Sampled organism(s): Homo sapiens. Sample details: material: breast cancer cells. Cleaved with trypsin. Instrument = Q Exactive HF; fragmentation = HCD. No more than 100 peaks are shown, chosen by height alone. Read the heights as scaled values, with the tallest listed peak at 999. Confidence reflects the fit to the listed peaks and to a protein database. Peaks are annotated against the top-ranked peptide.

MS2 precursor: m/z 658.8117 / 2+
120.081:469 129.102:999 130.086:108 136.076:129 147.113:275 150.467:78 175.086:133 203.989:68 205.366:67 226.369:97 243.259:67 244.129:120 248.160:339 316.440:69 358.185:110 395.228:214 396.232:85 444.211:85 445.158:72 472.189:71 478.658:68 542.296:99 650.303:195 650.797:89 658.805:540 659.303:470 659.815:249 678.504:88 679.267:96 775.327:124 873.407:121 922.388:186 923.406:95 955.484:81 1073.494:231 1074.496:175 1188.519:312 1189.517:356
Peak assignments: 147.113 [y1], 248.160 [y2], 395.228 [y3], 542.296 [y4], 873.407 [y6], 1073.494 [y8], 1188.519 [y9], 244.129 [b2], 444.211 [b4], 775.327 [b6], 922.388 [b7], 129.102 [y1-18], 130.086 [y1-17], 650.303 [p-17^2], 445.158 [int(DAEE)], 120.081 [immonium F], 396.232 [y3 iso1], 1074.496 [y8 iso1], 1189.517 [y9 iso1]
Candidate: KDAEEW(ox)FFTK - 0.75